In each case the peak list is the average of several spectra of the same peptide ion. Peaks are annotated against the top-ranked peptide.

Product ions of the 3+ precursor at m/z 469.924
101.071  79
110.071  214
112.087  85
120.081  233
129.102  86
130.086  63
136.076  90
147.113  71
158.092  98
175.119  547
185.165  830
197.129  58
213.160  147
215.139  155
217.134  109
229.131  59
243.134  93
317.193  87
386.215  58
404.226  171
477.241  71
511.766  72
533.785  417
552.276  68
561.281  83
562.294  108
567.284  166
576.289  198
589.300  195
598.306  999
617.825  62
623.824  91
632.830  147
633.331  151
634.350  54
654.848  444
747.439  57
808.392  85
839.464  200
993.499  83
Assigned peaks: y1 +R = 175.119, y3 +AA = 317.193, y4 +S = 404.226, y6 +GT = 562.294, y7 +A = 633.331, y12 2+ = 598.306, y13 2+ +I = 654.848, b2 +VI = 213.160, y1-NH3 = 158.092, y2-NH3 = 229.131, y4-H2O = 386.215, y12-H2O 2+ = 589.300, a2 = 185.165, imm(Q) = 101.071, imm(R-NH3) = 112.087
Proposed peptides:
1. VIELQGIAGTSAAR and a sodium ion in place of a proton (+21.982 Da), position not fixed by the fragments - 99%
Source protein: Ribose import binding protein RbsB (rbsB, P02925) | Location: 151-164

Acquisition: The material is from Escherichia coli. Fragmented by HCD.